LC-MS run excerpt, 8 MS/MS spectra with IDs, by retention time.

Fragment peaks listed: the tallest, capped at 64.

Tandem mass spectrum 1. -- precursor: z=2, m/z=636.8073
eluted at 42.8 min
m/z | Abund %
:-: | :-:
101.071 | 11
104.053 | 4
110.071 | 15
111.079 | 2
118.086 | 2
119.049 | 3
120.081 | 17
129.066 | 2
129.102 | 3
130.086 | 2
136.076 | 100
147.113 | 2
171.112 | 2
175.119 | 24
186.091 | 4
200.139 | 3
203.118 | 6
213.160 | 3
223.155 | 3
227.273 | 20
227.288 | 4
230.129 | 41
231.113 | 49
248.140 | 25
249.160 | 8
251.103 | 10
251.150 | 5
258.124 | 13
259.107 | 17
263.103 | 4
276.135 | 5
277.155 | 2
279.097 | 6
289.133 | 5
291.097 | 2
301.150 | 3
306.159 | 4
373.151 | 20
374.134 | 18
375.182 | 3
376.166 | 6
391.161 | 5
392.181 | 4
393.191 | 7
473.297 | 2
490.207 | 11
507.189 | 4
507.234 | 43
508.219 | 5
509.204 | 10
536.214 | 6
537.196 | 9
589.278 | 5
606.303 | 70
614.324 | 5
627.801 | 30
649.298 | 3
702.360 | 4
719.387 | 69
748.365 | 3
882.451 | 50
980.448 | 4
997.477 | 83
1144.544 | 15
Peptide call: QFDYLVNSMR
Confidence: 99%
Other possibilities: none
Modifications: none | Monoisotopic mass: 1271.5969 Da | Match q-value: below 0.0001
Explained peaks: 175.119 -> y1; 306.159 -> y2; 393.191 -> y3; 507.234 -> y4; 606.303 -> y5; 719.387 -> y6; 882.451 -> y7; 997.477 -> y8; 1144.544 -> y9; 276.135 -> b2; 391.161 -> b3; 289.133 -> y2-NH3; 375.182 -> y3-H2O; 376.166 -> y3-NH3; 490.207 -> y4-NH3; 589.278 -> y5-NH3; 702.360 -> y6-NH3; 980.448 -> y8-NH3; 258.124 -> b2-H2O; 259.107 -> b2-NH3; 373.151 -> b3-H2O; 374.134 -> b3-NH3; 536.214 -> b4-H2O; 537.196 -> b4-NH3; 649.298 -> b5-H2O; 748.365 -> b6-H2O; 101.071 -> a1; 248.140 -> a2; 627.801 -> p-H2O^2; 213.160 -> int LV; 249.160 -> int YL-CO; 251.103 -> int DY-CO; 263.103 -> int FD; 277.155 -> int YL; 279.097 -> int DY; 301.150 -> int VNS; 392.181 -> int DYL; 104.053 -> immonium M; 120.081 -> immonium F; 136.076 -> immonium Y

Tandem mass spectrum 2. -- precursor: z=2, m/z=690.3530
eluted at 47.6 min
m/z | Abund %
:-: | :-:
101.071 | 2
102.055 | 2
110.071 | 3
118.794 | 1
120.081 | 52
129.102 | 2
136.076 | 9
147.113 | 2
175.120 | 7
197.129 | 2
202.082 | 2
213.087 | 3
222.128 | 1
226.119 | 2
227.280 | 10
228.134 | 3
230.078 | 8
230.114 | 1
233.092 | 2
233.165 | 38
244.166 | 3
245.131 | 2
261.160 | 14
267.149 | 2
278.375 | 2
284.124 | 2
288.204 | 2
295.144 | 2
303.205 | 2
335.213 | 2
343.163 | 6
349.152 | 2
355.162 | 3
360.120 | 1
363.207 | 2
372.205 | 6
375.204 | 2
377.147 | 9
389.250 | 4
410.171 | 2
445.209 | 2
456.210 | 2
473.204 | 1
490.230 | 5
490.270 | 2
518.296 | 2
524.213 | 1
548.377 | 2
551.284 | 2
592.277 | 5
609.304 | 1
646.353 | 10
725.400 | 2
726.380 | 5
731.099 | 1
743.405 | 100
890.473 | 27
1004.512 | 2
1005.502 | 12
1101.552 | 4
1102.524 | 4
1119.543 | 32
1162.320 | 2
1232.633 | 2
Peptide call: FLNDFPGAETIR
Confidence: 99%
Other possibilities: none
Modifications: none | Monoisotopic mass: 1378.6881 Da | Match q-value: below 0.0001
Explained peaks: 175.120 -> y1; 288.204 -> y2; 389.250 -> y3; 518.296 -> y4; 646.353 -> y6; 743.405 -> y7; 372.205 -> y7^2; 890.473 -> y8; 1005.502 -> y9; 1119.543 -> y10; 1232.633 -> y11; 261.160 -> b2; 375.204 -> b3; 490.230 -> b4; 725.400 -> y7-H2O; 726.380 -> y7-NH3; 1102.524 -> y10-NH3; 473.204 -> b4-NH3; 233.165 -> a2; 202.082 -> int ND-CO; 226.119 -> int PGA; 228.134 -> int LN; 230.078 -> int ND; 245.131 -> int FP; 343.163 -> int LND; 355.162 -> int PGAE; 377.147 -> int NDF; 456.210 -> int PGAET; 102.055 -> immonium E; 120.081 -> immonium F

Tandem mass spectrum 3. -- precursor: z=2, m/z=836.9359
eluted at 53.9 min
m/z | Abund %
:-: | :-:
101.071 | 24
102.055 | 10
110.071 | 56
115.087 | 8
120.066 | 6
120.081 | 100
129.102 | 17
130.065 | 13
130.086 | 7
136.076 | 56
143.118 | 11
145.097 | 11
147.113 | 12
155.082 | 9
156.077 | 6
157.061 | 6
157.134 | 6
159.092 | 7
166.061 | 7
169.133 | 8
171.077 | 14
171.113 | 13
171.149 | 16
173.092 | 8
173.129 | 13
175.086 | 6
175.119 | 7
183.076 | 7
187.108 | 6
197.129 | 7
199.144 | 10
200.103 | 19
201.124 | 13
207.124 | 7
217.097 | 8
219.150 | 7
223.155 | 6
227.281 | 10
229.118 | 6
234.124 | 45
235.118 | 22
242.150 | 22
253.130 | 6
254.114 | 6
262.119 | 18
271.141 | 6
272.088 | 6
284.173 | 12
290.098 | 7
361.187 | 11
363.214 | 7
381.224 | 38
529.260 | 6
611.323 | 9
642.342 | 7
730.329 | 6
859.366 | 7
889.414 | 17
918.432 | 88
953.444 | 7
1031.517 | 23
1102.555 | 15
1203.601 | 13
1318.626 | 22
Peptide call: GLAIDTALPSGEEFPR
Confidence: 99%
Other possibilities: none
Modifications: none | Monoisotopic mass: 1671.8468 Da | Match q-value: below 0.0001
Explained peaks: 175.119 -> y1; 918.432 -> y8; 1031.517 -> y9; 1102.555 -> y10; 1203.601 -> y11; 1318.626 -> y12; 171.113 -> b2; 242.150 -> b3; 642.342 -> b7; 143.118 -> a2; 102.055 -> immonium E; 120.081 -> immonium F

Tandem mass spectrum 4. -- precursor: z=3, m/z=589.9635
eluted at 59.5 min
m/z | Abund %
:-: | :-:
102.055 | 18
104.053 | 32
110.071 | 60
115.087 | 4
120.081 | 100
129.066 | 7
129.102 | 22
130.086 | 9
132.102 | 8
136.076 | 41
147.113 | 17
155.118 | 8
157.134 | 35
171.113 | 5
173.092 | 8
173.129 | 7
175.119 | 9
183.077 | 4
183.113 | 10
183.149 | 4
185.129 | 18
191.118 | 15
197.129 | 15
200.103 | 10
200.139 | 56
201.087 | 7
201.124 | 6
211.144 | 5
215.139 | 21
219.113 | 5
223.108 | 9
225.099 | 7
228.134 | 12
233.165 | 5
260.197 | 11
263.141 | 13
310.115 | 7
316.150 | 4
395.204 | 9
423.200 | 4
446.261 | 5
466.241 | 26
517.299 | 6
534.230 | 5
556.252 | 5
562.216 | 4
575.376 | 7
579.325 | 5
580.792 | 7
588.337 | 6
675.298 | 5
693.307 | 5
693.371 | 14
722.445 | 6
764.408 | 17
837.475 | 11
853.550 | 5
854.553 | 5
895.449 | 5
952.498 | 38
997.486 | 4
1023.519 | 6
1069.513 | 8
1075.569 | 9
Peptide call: AQSLDALSSMANIAGYR
Confidence: 99%
Other possibilities: none
Modifications: none | Monoisotopic mass: 1766.8621 Da | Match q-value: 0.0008
Explained peaks: 175.119 -> y1; 395.204 -> y3; 466.241 -> y4; 579.325 -> y5; 693.371 -> y6; 764.408 -> y7; 895.449 -> y8; 1069.513 -> y10; 200.103 -> b2; 183.077 -> b2-NH3; 316.150 -> int SLD; 104.053 -> immonium M; 136.076 -> immonium Y

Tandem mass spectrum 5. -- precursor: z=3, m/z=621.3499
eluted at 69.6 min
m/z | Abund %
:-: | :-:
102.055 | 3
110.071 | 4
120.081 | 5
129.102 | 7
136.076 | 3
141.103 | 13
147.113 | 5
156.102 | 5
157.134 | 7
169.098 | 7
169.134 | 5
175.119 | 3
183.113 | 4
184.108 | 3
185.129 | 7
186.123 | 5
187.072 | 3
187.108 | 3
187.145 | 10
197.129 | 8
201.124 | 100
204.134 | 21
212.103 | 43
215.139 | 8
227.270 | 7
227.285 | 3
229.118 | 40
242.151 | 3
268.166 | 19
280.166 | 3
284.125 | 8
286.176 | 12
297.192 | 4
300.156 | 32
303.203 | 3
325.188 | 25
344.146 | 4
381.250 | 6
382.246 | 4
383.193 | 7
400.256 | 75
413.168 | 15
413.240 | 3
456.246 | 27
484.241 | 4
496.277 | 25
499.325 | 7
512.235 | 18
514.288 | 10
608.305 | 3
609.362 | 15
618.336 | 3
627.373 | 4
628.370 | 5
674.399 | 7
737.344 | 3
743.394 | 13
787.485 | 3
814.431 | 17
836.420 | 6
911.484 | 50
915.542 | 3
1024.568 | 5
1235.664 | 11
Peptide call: DIALTIPNLPADEVPVGK
Confidence: 99%
Other possibilities: none
Modifications: none | Monoisotopic mass: 1861.0197 Da | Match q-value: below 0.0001
Explained peaks: 147.113 -> y1; 204.134 -> y2; 303.203 -> y3; 400.256 -> y4; 499.325 -> y5; 628.370 -> y6; 743.394 -> y7; 814.431 -> y8; 911.484 -> y9; 456.246 -> y9^2; 1024.568 -> y10; 1235.664 -> y12; 618.336 -> y12^2; 229.118 -> b2; 300.156 -> b3; 413.240 -> b4; 514.288 -> b5; 627.373 -> b6; 129.102 -> y1-H2O; 186.123 -> y2-H2O; 187.108 -> y2-NH3; 286.176 -> y3-NH3; 382.246 -> y4-H2O; 496.277 -> b5-H2O; 609.362 -> b6-H2O; 201.124 -> a2; 141.103 -> int PA-CO; 157.134 -> int IA-CO; 169.098 -> int PA; 169.134 -> int VP-CO; 184.108 -> int PN-CO; 185.129 -> int IA; 187.072 -> int AD; 187.145 -> int LT-CO; 197.129 -> int VP; 212.103 -> int PN; 215.139 -> int LT; 284.125 -> int PAD; 325.188 -> int IPN; 344.146 -> int DEV; 413.168 -> int PADE; 512.235 -> int PADEV; 608.305 -> int PNLPAD; 102.055 -> immonium E

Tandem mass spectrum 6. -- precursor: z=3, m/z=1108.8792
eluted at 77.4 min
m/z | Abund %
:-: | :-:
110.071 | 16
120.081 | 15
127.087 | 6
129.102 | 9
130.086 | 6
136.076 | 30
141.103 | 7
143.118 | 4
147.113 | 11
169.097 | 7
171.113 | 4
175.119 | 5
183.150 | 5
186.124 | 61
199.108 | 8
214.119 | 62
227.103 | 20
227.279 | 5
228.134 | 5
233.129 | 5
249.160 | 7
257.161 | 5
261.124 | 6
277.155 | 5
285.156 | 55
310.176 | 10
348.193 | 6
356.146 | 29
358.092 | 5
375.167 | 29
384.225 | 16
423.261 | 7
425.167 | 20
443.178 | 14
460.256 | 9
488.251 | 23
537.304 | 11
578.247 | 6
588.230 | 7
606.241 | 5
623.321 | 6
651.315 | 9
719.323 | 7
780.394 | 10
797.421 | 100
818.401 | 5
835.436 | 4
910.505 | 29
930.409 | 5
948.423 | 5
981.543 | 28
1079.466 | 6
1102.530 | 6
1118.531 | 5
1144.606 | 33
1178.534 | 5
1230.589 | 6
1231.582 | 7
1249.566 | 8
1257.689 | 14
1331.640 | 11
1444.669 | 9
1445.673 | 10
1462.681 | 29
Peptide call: NVAVFDTAFHQTMPEESYLYALPYNLYK
Confidence: 90%
Other possibilities: none
Modifications: none | Monoisotopic mass: 3323.5849 Da | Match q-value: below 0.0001
Explained peaks: 147.113 -> y1; 310.176 -> y2; 423.261 -> y3; 537.304 -> y4; 797.421 -> y6; 910.505 -> y7; 981.543 -> y8; 1144.606 -> y9; 1257.689 -> y10; 214.119 -> b2; 285.156 -> b3; 384.225 -> b4; 818.401 -> b8; 1102.530 -> b10; 1230.589 -> b11; 1331.640 -> b12; 1462.681 -> b13; 129.102 -> y1-H2O; 130.086 -> y1-NH3; 780.394 -> y6-NH3; 1444.669 -> b13-H2O; 186.124 -> a2; 257.161 -> a3; 143.118 -> int VA-CO; 171.113 -> int VA; 199.108 -> int PE-CO; 227.103 -> int PE; 228.134 -> int NL; 233.129 -> int PY-CO; 249.160 -> int YL-CO; 261.124 -> int PY; 277.155 -> int YL; 348.193 -> int LYA; 356.146 -> int PEE; 375.167 -> int PYN; 443.178 -> int PEES; 488.251 -> int LPYN; 606.241 -> int PEESY; 651.315 -> int PYNLY; 719.323 -> int PEESYL; 110.071 -> immonium H; 120.081 -> immonium F; 136.076 -> immonium Y; 1231.582 -> b11 iso1; 1445.673 -> b13-H2O iso1

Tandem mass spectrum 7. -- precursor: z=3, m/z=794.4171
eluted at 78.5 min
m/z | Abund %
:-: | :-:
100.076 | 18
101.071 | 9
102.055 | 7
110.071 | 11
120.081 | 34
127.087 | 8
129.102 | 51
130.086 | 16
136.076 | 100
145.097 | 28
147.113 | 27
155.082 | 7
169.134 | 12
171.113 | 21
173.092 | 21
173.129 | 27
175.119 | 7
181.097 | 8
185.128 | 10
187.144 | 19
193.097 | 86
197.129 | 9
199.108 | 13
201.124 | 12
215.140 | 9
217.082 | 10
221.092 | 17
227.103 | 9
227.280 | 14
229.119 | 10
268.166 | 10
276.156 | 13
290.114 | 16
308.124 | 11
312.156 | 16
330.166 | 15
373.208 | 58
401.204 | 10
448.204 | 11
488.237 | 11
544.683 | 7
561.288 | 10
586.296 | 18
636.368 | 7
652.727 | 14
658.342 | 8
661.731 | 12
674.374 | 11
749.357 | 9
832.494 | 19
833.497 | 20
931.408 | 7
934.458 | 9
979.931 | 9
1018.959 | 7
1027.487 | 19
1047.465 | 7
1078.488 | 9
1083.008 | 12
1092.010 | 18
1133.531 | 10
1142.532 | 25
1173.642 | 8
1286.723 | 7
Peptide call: QTTFNDM[Oxidation]IKIALESVLLGDKE
Confidence: 90%
Other possibilities: none
Modifications: oxidation on M7 | Monoisotopic mass: 2380.2196 Da | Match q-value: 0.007
Explained peaks: 276.156 -> y2; 448.204 -> y4; 561.288 -> y5; 674.374 -> y6; 1173.642 -> y11; 1286.723 -> y12; 1078.488 -> b9-NH3; 101.071 -> a1; 102.055 -> immonium E; 120.081 -> immonium F

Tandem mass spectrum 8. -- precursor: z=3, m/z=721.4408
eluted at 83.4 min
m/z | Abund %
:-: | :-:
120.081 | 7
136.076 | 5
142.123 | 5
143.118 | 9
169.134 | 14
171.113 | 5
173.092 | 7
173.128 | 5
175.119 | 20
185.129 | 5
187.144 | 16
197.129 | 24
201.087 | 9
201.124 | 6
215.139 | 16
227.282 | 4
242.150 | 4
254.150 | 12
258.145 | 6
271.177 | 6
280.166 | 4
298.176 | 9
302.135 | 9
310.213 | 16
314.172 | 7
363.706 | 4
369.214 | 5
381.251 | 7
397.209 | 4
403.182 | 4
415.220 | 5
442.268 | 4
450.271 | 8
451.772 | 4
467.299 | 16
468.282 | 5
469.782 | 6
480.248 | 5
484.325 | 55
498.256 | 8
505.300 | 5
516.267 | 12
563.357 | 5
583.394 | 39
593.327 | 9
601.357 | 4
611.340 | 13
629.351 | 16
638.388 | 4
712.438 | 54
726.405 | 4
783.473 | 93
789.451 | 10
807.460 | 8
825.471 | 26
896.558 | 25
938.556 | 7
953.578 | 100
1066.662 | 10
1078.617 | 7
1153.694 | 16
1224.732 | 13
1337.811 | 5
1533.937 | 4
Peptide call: LTTAELPVIASLGIAEVPVIR
Confidence: 90%
Other possibilities: none
Modifications: none | Monoisotopic mass: 2161.2722 Da | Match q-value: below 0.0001
Explained peaks: 175.119 -> y1; 484.325 -> y4; 583.394 -> y5; 712.438 -> y6; 783.473 -> y7; 896.558 -> y8; 953.578 -> y9; 1066.662 -> y10; 1153.694 -> y11; 1224.732 -> y12; 1337.811 -> y13; 1533.937 -> y15; 215.139 -> b2; 516.267 -> b5; 629.351 -> b6; 726.405 -> b7; 825.471 -> b8; 938.556 -> b9; 271.177 -> y2-NH3; 467.299 -> y4-NH3; 197.129 -> b2-H2O; 298.176 -> b3-H2O; 369.214 -> b4-H2O; 498.256 -> b5-H2O; 611.340 -> b6-H2O; 807.460 -> b8-H2O; 1078.617 -> b11-H2O; 187.144 -> a2; 601.357 -> a6; 143.118 -> int LG-CO; 171.113 -> int LG; 173.092 -> int TA; 173.128 -> int SL-CO; 185.129 -> int IA; 201.087 -> int AE; 201.124 -> int SL; 242.150 -> int GIA; 258.145 -> int SLG; 302.135 -> int TAE; 310.213 -> int LPV; 314.172 -> int AEL; 381.251 -> int PVIA; 397.209 -> int AEVP; 403.182 -> int TTAE; 415.220 -> int TAEL; 468.282 -> int PVIAS

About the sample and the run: Cleaved with trypsin. For these spectra the fragmentation method was HCD.